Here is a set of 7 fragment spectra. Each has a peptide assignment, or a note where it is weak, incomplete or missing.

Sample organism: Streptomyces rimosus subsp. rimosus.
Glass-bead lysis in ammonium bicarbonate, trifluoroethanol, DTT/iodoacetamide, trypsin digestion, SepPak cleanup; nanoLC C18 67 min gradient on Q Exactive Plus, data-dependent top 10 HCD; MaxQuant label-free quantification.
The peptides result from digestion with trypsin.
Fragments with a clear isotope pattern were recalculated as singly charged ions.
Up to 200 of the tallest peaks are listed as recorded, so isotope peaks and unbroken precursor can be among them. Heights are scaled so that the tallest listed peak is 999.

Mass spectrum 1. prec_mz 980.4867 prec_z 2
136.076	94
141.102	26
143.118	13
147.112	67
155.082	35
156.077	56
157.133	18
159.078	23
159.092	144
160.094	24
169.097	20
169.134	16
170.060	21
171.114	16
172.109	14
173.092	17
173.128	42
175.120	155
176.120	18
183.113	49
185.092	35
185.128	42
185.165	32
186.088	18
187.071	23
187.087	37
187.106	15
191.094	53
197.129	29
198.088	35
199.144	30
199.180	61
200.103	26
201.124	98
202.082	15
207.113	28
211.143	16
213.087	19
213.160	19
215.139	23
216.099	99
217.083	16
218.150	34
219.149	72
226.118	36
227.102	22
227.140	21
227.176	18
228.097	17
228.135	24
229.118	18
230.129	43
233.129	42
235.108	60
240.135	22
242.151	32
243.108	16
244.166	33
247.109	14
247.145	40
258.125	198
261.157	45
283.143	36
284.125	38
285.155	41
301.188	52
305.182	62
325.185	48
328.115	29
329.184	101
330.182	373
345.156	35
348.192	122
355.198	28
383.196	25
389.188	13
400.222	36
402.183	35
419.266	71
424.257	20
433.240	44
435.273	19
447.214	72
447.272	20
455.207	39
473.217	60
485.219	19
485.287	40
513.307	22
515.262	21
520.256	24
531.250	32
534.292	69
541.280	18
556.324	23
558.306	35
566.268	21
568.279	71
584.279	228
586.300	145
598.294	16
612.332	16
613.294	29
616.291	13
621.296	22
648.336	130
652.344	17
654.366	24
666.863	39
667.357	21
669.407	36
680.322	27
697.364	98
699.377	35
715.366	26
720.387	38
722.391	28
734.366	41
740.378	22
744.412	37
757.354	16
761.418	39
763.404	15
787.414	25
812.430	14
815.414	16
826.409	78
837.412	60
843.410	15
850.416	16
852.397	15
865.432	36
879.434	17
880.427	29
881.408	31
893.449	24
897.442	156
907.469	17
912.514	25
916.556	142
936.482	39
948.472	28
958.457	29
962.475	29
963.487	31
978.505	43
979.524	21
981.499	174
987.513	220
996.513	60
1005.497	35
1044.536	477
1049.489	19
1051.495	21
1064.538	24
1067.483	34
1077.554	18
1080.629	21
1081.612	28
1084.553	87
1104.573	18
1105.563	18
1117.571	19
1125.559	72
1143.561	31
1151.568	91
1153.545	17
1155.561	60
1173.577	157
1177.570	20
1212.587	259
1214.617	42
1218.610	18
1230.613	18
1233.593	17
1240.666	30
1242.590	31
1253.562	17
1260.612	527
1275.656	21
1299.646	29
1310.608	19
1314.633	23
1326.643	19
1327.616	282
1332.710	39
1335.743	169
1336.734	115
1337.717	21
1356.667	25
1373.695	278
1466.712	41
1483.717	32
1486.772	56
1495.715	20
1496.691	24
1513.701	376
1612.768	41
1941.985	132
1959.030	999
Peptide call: AWSQLLSEGPELNTQSAK at M+1 (0.90)
Calculated monoisotopic mass: 1957.9745 Da
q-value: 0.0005
Residues the ladder does not order: A1-W2, P10-E11
Annotation: 147.112 (y1), 218.150 (y2), 305.182 (y3), 433.240 (y4), 534.292 (y5), 648.336 (y6), 761.418 (y7), 987.513 (y9), 1044.536 (y10), 1173.577 (y11), 1260.612 (y12), 1373.695 (y13), 1486.772 (y14), 258.125 (b2), 345.156 (b3), 473.217 (b4), 586.300 (b5), 699.377 (b6), 201.124 (y2-NH3), 1155.561 (y11-H2O), 1242.590 (y12-H2O), 1356.667 (y13-NH3), 455.207 (b4-H2O), 897.442 (b8-H2O), 230.129 (a2), 558.306 (a5), 284.125 (int(EGP)), 329.184 (int(SQL)), 515.262 (int(WSQL)), 159.092 (Imm-W), 160.094 (Imm-W M+1)

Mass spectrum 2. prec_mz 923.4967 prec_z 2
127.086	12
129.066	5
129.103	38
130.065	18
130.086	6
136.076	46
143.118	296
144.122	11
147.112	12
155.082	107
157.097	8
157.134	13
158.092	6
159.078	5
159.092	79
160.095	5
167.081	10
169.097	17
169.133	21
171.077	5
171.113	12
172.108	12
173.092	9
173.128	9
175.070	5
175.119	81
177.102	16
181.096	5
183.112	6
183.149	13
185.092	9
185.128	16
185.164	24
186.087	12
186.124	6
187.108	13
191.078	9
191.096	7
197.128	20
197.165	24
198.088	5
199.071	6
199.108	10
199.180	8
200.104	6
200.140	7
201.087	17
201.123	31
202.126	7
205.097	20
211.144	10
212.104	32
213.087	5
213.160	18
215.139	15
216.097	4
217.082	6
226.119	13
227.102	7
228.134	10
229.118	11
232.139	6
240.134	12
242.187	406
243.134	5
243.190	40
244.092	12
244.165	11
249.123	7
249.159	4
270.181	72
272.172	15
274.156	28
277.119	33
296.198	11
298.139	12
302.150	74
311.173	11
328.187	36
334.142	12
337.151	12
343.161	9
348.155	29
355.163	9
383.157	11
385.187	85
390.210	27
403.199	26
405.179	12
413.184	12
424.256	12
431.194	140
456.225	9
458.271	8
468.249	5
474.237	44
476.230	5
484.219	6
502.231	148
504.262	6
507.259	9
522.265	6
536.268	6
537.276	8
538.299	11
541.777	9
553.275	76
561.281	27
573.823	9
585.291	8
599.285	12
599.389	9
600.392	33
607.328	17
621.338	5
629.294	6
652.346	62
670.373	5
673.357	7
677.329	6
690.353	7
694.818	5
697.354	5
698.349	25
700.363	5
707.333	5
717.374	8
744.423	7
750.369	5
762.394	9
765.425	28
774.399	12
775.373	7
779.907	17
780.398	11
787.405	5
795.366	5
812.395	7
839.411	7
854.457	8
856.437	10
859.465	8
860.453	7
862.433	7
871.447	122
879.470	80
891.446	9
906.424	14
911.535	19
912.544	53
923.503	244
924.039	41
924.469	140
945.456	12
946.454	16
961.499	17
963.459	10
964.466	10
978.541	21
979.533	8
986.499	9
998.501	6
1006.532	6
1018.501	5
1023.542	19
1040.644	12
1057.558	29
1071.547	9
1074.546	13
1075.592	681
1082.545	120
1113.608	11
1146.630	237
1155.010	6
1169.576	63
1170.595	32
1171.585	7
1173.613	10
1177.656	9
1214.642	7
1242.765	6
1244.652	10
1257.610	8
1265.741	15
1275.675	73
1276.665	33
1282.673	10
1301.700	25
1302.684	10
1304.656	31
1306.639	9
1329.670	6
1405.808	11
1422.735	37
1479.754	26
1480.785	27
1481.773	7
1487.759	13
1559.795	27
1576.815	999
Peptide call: [+57.0215]-LVPGFEAPVNLVYSQR (0.90)
Calculated monoisotopic mass: 1844.9785 Da
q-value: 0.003
Residues the ladder does not order: S14-Q15
Annotation: 175.119 (y1), 390.210 (y3), 553.275 (y4), 652.346 (y5), 765.425 (y6), 879.470 (y7), 978.541 (y8), 1075.592 (y9), 538.299 (y9^2), 1146.630 (y10), 573.823 (y10^2), 1275.675 (y11), 1422.735 (y12), 1479.754 (y13), 1576.815 (y14), 171.113 (b1), 270.181 (b2), 424.256 (b4), 700.363 (b6), 158.092 (y1-NH3), 1559.795 (y14-NH3), 779.907 (y14-H2O^2), 780.398 (y14-NH3^2), 143.118 (a1), 242.187 (a2), 923.503 (prec^2), 127.086 (int(PG-CO)), 155.082 (int(PG)), 169.097 (int(AP)), 169.133 (int(VP-CO)), 173.092 (int(EA-CO)), 177.102 (int(GF-CO)), 185.164 (int(LV-CO)), 197.128 (int(VP)), 198.088 (int(SQ-H2O)), 200.140 (int(NL-CO)), 201.087 (int(EA)), 205.097 (int(GF)), 213.160 (int(LV)), 216.097 (int(SQ)), 228.134 (int(NL)), 249.123 (int(FE-CO)), 277.119 (int(FE)), 298.139 (int(EAP)), 302.150 (int(PGF)), 311.173 (int(PVN)), 334.142 (int(GFE)), 348.155 (int(FEA)), 405.179 (int(GFEA)), 431.194 (int(PGFE)), 502.231 (int(PGFEA)), 599.285 (int(PGFEAP)), 136.076 (Imm-Y), 144.122 (a1 M+1), 243.190 (a2 M+1)

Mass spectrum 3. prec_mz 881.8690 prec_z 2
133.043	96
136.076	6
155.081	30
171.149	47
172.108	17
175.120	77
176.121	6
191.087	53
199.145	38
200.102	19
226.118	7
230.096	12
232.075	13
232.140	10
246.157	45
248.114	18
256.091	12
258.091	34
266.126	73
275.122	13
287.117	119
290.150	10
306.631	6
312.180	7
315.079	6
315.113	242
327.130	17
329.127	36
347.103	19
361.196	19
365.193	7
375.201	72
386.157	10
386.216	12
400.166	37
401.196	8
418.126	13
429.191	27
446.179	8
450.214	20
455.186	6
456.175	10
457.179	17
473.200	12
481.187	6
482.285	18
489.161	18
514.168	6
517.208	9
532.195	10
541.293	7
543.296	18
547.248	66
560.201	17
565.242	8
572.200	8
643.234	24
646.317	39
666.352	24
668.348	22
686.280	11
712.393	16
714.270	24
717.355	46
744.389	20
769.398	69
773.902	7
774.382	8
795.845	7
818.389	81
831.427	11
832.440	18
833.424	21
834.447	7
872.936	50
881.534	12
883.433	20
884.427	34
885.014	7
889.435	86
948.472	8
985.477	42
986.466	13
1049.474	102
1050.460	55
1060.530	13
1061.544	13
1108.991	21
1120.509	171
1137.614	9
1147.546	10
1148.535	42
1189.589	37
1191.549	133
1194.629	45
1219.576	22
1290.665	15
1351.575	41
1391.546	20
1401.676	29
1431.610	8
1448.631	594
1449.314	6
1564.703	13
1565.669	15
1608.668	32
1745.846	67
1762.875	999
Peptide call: PGC[+57.0215]PC[+57.0215]AAC[+57.0215]ATAVGDEAR (0.99)
Calculated monoisotopic mass: 1761.7233 Da
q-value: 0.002
Residues the ladder does not order: P1-G2, A9-T10, G13-D14
Annotation: 175.120 (y1), 246.157 (y2), 375.201 (y3), 547.248 (y5), 646.317 (y6), 717.355 (y7), 889.435 (y9), 1049.474 (y10), 1120.509 (y11), 1191.549 (y12), 1351.575 (y13), 1448.631 (y14), 1608.668 (y15), 155.081 (b2), 315.113 (b3), 572.200 (b5), 643.234 (b6), 714.270 (b7), 473.200 (y4-NH3), 401.196 (y8-NH3^2), 1431.610 (y14-NH3), 287.117 (a3), 686.280 (a7), 230.096 (int(C[+57.0215]P-CO)), 232.075 (int(C[+57.0215]A)), 258.091 (int(C[+57.0215]P)), 329.127 (int(PC[+57.0215]A)), 400.166 (int(PC[+57.0215]AA)), 418.126 (int(C[+57.0215]PC[+57.0215])), 489.161 (int(C[+57.0215]PC[+57.0215]A)), 560.201 (int(PC[+57.0215]AAC[+57.0215])), 133.043 (Imm-C(cam)), 176.121 (y1 M+1)

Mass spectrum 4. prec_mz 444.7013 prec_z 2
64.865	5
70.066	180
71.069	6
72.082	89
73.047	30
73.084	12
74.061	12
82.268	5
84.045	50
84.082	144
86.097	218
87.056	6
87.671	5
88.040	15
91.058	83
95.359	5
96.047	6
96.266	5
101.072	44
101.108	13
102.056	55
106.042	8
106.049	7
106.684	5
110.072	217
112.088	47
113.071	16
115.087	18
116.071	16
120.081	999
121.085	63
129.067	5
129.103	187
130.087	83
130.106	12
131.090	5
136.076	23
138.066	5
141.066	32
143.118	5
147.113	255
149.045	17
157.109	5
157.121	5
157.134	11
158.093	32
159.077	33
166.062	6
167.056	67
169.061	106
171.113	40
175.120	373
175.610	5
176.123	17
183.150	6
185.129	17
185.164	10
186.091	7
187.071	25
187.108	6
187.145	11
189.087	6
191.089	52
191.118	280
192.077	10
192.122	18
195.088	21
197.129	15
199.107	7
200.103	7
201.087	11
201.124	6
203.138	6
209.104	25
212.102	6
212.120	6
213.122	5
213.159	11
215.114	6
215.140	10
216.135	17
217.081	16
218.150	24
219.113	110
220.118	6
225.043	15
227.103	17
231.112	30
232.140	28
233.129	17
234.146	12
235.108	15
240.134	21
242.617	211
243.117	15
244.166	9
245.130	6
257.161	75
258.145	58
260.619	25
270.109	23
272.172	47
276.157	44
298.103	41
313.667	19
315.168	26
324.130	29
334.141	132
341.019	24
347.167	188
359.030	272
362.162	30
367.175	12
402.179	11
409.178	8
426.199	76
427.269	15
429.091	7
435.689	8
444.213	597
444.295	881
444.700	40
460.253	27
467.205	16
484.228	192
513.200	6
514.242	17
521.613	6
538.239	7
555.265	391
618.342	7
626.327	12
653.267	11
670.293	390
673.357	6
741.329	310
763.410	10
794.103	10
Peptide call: FADAHGDR (0.99)
Calculated monoisotopic mass: 887.3886 Da
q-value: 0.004
Specificity: one end was not made by the enzyme
Residues the ladder does not order: G6-D7
Annotation: 175.120 (y1), 347.167 (y3), 484.228 (y4), 242.617 (y4^2), 555.265 (y5), 670.293 (y6), 741.329 (y7), 219.113 (b2), 334.141 (b3), 157.109 (y1-H2O), 158.093 (y1-NH3), 467.205 (y4-NH3), 538.239 (y5-NH3), 653.267 (y6-NH3), 362.162 (y7-H2O^2), 191.118 (a2), 444.700 (prec^2), 159.077 (int(AD-CO)), 187.071 (int(AD)), 195.088 (int(HG)), 209.104 (int(AH)), 324.130 (int(DAH)), 88.040 (Imm-D), 110.072 (Imm-H), 112.088 (Imm-R-NH3), 120.081 (Imm-F), 121.085 (Imm-F M+1), 176.123 (y1 M+1), 192.122 (a2 M+1), 220.118 (b2 M+1), 243.117 (y4^2 M+1)

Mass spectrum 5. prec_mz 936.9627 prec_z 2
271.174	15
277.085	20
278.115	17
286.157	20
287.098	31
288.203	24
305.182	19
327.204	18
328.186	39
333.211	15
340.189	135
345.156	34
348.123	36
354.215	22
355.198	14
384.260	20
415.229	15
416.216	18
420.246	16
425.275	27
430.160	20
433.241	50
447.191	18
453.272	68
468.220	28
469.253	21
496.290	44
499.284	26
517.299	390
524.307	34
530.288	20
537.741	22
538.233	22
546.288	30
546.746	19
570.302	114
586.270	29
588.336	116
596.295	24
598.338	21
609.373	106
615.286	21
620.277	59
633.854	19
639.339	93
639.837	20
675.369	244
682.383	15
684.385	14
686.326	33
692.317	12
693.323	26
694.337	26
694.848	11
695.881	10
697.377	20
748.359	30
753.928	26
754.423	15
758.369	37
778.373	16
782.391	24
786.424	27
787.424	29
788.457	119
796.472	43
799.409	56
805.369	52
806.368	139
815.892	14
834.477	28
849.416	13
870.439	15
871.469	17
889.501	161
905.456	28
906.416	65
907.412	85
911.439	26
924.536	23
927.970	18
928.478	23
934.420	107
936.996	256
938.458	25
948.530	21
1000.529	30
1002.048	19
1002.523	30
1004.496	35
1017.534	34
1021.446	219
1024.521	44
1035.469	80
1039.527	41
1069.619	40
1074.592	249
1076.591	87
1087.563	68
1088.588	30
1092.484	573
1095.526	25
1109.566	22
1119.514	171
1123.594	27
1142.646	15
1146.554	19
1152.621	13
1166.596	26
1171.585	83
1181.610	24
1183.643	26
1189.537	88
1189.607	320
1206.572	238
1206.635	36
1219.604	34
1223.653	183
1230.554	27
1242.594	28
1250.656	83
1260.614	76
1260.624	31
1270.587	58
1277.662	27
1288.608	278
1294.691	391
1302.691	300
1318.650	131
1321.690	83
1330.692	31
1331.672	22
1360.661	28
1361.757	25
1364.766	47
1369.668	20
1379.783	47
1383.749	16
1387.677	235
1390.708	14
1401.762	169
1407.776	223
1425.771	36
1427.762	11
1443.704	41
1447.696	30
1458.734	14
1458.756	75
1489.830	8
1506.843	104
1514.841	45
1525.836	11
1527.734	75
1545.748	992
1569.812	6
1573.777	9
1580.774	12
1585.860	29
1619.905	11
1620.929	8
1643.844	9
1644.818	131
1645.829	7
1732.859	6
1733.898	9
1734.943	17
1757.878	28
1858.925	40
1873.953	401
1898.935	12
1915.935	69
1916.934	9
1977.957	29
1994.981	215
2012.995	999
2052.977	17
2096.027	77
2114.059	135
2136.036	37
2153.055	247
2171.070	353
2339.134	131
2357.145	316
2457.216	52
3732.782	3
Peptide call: EVVPELLADTGSDEEIR at M+1 (0.75)
Annotation: 288.203 (y2), 546.288 (y4), 805.369 (y7), 906.416 (y8), 1021.446 (y9), 1092.484 (y10), 546.746 (y10^2), 1318.650 (y12), 1447.696 (y13), 328.186 (b3), 271.174 (y2-NH3), 537.741 (y10-H2O^2), 538.233 (y10-NH3^2), 806.368 (y7 M+1), 907.412 (y8 M+1)

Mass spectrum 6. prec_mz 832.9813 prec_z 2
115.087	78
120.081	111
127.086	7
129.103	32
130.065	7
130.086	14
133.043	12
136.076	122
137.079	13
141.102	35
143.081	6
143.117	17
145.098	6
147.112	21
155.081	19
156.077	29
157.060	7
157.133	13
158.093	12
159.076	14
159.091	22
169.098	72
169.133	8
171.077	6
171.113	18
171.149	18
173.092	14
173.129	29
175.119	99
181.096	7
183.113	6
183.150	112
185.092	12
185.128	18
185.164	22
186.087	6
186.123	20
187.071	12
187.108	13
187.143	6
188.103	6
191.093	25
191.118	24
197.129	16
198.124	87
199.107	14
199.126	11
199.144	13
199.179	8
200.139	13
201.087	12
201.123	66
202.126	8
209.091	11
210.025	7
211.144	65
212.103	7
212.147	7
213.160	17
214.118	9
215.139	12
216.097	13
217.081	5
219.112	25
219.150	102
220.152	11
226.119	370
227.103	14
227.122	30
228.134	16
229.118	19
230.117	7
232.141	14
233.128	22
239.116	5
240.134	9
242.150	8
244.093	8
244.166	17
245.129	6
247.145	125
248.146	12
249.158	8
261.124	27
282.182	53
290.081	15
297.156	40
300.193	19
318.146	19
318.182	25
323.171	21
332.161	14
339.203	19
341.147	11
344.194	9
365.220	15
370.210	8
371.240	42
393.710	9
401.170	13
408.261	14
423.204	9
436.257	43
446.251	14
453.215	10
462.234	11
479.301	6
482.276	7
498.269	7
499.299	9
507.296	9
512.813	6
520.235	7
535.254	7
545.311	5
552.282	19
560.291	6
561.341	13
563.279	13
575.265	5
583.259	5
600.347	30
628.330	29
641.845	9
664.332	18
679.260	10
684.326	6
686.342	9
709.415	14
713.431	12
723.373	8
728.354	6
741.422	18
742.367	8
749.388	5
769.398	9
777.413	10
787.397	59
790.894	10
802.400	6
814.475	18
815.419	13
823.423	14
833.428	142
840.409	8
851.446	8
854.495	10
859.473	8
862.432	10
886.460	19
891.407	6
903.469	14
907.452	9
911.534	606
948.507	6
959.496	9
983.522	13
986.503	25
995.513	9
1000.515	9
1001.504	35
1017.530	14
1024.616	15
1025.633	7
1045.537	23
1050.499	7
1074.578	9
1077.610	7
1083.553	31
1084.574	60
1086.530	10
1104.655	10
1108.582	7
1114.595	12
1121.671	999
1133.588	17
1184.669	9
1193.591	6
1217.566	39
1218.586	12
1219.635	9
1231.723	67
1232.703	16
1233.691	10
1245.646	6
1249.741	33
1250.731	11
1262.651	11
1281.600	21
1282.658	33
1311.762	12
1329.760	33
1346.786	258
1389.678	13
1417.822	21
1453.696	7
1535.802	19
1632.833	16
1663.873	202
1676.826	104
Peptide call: FVAPQPLPTLTQPVR at M+1 (0.99)
Calculated monoisotopic mass: 1662.9457 Da
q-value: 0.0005
Residues the ladder does not order: F1-V2, P13-V14
Annotation: 175.119 (y1), 371.240 (y3), 499.299 (y4), 600.347 (y5), 713.431 (y6), 814.475 (y7), 911.534 (y8), 1024.616 (y9), 512.813 (y9^2), 1121.671 (y10), 561.341 (y10^2), 1249.741 (y11), 1346.786 (y12), 1417.822 (y13), 709.415 (y13^2), 247.145 (b2), 318.182 (b3), 158.093 (y1-NH3), 482.276 (y4-NH3), 1104.655 (y10-NH3), 1231.723 (y11-H2O), 1232.703 (y11-NH3), 1329.760 (y12-NH3), 219.150 (a2), 141.102 (int(AP-CO)), 143.117 (int(VA-CO)), 169.098 (int(AP)), 169.133 (int(PV-CO)), 171.113 (int(VA)), 181.096 (int(PT-H2O)), 183.150 (int(PL-CO)), 197.129 (int(PV)), 198.124 (int(PQ-CO)), 199.107 (int(PT)), 211.144 (int(PL)), 212.103 (int(TQ-H2O)), 215.139 (int(TL)), 226.119 (int(PQ)), 230.117 (int(TQ)), 297.156 (int(APQ)), 323.171 (int(PQP)), 339.203 (int(QPL)), 436.257 (int(PQPL)), 120.081 (Imm-F), 199.126 (int(PQ-CO) M+1), 212.147 (int(PL) M+1), 220.152 (a2 M+1), 227.122 (int(PQ) M+1), 248.146 (b2 M+1)

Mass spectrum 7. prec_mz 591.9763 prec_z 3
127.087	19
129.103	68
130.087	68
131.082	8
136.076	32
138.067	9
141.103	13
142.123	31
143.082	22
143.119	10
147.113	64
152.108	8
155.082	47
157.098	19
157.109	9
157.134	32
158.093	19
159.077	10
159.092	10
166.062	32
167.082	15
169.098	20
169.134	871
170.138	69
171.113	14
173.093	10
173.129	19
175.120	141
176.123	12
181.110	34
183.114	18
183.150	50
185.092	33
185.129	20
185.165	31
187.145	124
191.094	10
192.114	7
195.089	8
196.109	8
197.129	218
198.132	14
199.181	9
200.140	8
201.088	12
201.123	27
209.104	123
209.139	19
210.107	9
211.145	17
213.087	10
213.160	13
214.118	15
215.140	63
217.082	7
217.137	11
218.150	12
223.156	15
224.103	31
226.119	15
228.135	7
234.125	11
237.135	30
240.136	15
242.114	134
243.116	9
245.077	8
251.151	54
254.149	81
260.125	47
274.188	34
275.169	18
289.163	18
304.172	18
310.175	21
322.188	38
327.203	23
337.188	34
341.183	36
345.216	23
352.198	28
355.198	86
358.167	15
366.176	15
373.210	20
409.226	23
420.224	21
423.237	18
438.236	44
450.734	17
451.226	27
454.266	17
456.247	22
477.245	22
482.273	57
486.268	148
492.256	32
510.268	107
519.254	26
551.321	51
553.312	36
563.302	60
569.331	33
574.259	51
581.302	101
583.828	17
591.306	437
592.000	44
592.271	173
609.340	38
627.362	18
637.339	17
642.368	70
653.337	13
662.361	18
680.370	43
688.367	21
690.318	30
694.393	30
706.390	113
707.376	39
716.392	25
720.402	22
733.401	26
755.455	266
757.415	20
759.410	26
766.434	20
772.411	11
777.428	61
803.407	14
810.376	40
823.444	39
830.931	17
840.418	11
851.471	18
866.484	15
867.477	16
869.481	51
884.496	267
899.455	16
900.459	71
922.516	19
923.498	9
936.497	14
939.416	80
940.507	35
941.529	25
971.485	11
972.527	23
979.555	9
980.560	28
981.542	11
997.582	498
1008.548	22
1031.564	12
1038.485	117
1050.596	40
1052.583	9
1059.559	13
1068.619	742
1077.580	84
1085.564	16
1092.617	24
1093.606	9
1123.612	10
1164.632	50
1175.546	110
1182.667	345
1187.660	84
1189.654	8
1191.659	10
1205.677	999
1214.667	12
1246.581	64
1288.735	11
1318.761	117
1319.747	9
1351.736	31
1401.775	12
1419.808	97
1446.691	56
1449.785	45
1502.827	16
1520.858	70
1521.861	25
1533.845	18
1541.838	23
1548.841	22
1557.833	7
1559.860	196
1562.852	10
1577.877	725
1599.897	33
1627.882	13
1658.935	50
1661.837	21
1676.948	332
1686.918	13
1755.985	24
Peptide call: ITISIAHVEYQTENR (0.90)
Calculated monoisotopic mass: 1772.9057 Da
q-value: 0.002
Specificity: one end was not made by the enzyme
Residues the ladder does not order: I1-T2, S4-I5, Y10-Q11, T12-E13
Annotation: 175.120 (y1), 289.163 (y2), 519.254 (y4), 810.376 (y6), 939.416 (y7), 1038.485 (y8), 1175.546 (y9), 1246.581 (y10), 1446.691 (y12), 215.140 (b2), 157.109 (y1-H2O), 158.093 (y1-NH3), 197.129 (b2-H2O), 187.145 (a2), 136.076 (Imm-Y), 176.123 (y1 M+1), 198.132 (b2-H2O M+1)